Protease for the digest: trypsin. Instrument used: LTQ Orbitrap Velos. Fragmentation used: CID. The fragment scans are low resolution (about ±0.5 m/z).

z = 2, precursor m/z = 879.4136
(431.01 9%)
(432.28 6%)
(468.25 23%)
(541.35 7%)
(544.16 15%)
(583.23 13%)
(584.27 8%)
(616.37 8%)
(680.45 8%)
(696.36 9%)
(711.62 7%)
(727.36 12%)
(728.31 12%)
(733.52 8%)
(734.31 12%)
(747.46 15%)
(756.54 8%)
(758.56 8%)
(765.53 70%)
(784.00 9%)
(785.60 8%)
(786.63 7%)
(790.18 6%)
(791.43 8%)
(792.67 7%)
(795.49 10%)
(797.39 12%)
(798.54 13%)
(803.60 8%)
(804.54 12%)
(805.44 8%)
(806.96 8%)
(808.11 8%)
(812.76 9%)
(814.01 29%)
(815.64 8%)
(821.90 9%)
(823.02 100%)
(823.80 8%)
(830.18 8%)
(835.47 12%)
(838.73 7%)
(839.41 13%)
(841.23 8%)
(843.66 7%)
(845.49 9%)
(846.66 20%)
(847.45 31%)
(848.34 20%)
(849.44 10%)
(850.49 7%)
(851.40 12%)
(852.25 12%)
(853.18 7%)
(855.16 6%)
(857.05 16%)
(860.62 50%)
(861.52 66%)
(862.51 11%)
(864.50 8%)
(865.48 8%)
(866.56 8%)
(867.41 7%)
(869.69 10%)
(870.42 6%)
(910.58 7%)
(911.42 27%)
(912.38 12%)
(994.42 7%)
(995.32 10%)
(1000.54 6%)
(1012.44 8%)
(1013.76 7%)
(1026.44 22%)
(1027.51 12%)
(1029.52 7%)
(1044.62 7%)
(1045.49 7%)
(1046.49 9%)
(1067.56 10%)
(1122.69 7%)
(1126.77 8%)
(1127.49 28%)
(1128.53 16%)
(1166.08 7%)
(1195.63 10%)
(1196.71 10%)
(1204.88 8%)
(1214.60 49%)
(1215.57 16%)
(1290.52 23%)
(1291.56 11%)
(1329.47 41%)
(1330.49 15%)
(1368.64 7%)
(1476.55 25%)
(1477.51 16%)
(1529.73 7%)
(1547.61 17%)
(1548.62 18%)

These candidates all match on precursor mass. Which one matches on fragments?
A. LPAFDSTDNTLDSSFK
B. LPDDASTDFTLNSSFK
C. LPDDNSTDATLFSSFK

Answer A: LPAFDSTDNTLDSSFK.

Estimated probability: 0.99
Fragment matches:
ion	m/z
y4+	468.25
b5+	544.16
y5+	583.23
y6+	696.36
y14-H2O++	765.53
y7+	797.39
y15++	823.02
b8+	847.45
b8+ iso1	848.34
precursor-H2O++	870.42
y8+	911.42
y8+ iso1	912.38
y9+	1026.44
y9+ iso1	1027.51
b10-H2O+	1044.62
y10+	1127.49
y10+ iso1	1128.53
y11+	1214.60
y11+ iso1	1215.57
b12+	1290.52
b12+ iso1	1291.56
y12+	1329.47
y12+ iso1	1330.49
y13+	1476.55
y13+ iso1	1477.51
y14-H2O+	1529.73
y14+	1547.61
y14+ iso1	1548.62